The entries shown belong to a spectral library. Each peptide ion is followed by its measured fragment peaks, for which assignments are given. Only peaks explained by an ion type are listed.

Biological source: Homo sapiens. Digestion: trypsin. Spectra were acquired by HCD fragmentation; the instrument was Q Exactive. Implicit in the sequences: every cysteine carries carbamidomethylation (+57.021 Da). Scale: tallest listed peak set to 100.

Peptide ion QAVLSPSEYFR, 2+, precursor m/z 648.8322
101.071	15	a_1
120.080	64	imm(F)
136.075	31	imm(Y)
172.107	33	a_2
175.118	54	y_1
182.092	53	b_2-H2O
200.102	42	b_2
281.159	28	b_3-H2O
282.141	18	b_3-NH3
299.170	37	b_3
485.249	15	y_3
701.319	13	y_5
798.375	100	y_6
885.406	83	y_7
998.489	67	y_8
1097.559	47	y_9
Estimated probability: 0.99